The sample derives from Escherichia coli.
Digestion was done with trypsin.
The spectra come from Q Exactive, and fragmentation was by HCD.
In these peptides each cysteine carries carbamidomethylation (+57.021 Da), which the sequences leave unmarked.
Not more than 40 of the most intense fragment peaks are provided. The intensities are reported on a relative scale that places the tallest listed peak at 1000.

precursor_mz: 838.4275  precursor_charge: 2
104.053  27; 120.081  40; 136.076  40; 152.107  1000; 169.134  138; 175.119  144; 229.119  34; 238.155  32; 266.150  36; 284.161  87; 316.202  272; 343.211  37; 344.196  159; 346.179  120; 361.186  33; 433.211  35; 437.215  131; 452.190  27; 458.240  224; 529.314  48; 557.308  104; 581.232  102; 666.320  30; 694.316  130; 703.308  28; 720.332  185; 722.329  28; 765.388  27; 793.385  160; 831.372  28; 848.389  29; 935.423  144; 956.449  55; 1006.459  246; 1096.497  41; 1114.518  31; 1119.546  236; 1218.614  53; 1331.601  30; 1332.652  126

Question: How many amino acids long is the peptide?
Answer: The peptide is 14 residues long.

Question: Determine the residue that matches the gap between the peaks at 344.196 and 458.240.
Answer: Gap of 114.044 observed, consistent with residue mass 114.043 for asparagine (N).

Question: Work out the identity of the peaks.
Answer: 120.081 immonium F; 169.134 a1; 175.119 y1; 316.202 a2; 344.196 b2; 361.186 internal FNV; 437.215 y3; 458.240 b3; 529.314 a4; 557.308 b4; 703.308 y6-NH3; 720.332 y6; 831.372 y7-NH3; 848.389 y7; 935.423 y8; 1006.459 y9; 1119.546 y10; 1218.614 y11; 1332.652 y12

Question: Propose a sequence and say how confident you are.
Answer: {"K(cr)FNVLASQPADFDR": "good"}

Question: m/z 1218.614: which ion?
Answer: That's y11 at m/z 1218.614, in other words the last 11 residues (VLASQPADFDR), charge 1+.

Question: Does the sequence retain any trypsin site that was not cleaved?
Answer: It has none.

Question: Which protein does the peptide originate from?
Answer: Ribose import binding protein RbsB (rbsB, P02925), residues 178 to 191.